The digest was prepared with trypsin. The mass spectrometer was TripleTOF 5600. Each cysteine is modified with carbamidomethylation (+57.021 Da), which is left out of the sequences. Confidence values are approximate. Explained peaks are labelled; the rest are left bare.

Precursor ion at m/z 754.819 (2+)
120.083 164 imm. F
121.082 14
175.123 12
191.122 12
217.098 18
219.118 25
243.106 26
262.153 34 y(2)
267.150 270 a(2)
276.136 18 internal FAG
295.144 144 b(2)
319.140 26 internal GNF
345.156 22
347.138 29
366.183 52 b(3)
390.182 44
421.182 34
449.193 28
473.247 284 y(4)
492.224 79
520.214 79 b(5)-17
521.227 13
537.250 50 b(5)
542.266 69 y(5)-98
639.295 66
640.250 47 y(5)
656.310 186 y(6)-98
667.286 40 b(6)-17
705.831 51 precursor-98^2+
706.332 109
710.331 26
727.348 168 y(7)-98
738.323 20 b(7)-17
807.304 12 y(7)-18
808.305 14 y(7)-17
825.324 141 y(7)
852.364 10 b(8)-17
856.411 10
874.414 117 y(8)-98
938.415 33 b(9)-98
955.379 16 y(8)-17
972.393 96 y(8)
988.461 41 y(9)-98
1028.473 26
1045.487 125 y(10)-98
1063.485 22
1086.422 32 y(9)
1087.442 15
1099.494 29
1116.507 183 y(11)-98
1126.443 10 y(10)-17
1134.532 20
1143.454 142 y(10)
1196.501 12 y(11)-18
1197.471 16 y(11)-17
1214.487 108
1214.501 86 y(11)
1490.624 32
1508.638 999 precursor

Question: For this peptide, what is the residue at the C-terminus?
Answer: Arginine, symbol R.

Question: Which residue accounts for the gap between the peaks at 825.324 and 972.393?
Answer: Peak-to-peak difference 147.069; matches phenylalanine (F), residue mass 147.068.

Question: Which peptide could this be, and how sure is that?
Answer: FFAGNFANS[+79.9663]PNSR
ID confidence: 99%